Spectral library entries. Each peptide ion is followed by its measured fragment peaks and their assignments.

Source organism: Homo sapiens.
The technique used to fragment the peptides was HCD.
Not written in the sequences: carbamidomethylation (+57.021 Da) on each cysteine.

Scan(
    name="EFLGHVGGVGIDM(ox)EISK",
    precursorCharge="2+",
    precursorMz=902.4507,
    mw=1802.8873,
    mzs=np.array([110.071,120.081,129.102,130.086,136.076,143.118,147.113,167.093,169.097,175.119,195.088,209.140,234.145,237.134,244.166,249.123,277.085,277.118,286.139,294.156,308.171,347.229,392.112,424.227,482.240,538.277,556.287,559.312,566.270,584.282,591.313,592.317,623.308,647.338,655.357,665.342,674.336,679.341,683.351,707.854,738.337,740.373,764.391,779.376,797.394,844.439,861.442,870.450,878.456,893.449,896.466,908.433,935.472,953.486,1000.531,1057.552,1064.531,1066.570,1121.548,1156.625,1164.589,1181.595,1220.619,1393.663]),
    intensities=np.array([944,245,685,252,259,119,440,179,201,117,299,166,908,198,184,442,178,470,155,277,263,269,130,119,141,324,810,162,279,999,413,526,240,144,378,149,133,207,725,133,239,192,133,120,305,198,256,239,154,215,314,229,139,263,152,765,134,203,950,378,118,291,366,184]),
    ann=["immonium H","immonium F","y1-H2O+","y1-NH3+","","","y1+","internal GH-CO","","","internal GH","internal HV-CO","y2+","internal HV","","a2+","internal M(ox)E","b2+","internal GID","internal GHV","internal LGH","y3+","internal DM(ox)E","","","","a5+","y5-CH4SO+","b5-H2O+","b5+","","","y5+","","a6+","b6-H2O+","y6-CH4SO+","y13++","b6+","y14++","y6+","b7+","y15++","","b8+","y8-CH4SO+","","prec-CH4SO++","b9-H2O+","prec-H2O++","b9+","y8+","b10-H2O+","b10+","y10-CH4SO+","y11-CH4SO+","y10+","b11+","y11+","y12-CH4SO+","","b12+","y12+",""]
)
Certainty: near certain

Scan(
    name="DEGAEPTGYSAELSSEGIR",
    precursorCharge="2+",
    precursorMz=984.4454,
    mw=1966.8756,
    mzs=np.array([129.066,129.102,136.076,171.113,175.119,199.109,201.087,216.099,217.082,227.066,238.119,245.077,256.130,258.109,268.093,271.140,284.088,286.104,302.098,316.115,345.141,345.224,349.152,355.126,367.162,373.135,386.120,391.197,457.154,474.182,474.269,484.169,502.177,502.229,539.124,561.300,570.360,573.784,578.273,648.332,733.858,761.416,788.406,789.407,826.916,890.457,920.357,961.496,965.483,1048.527,1055.399,1095.566,1211.590,1268.611,1369.660,1448.703,1466.712,1466.865,1531.621,1572.794,1583.746,1595.754,1828.932,1872.288]),
    intensities=np.array([50,66,32,49,95,45,59,25,56,17,40,135,44,44,18,80,33,34,363,25,45,88,25,26,36,173,24,77,17,31,33,25,63,33,16,56,21,16,20,149,165,137,25,43,28,120,23,113,24,418,16,17,152,282,204,99,999,57,16,23,18,81,17,17]),
    ann=["internal GA","","immonium Y","internal GI","y1+","internal PT","internal AE","","a2+","b2-H2O+","internal PTG-H2O","b2+","internal PTG","internal EGA","","","b3-H2O+","","b3+","","a4+","y3+","","b4-H2O+","","b4+","","","","a5+","y4+","b5-H2O+","b5+","","","y5+","","","","y6+","y14++","y7+","","","","y8+","b9+","y9+","","y10+","","","y11+","y12+","y13+","y14-H2O+","y14+","","","","","y15+","",""]
)
Certainty: near certain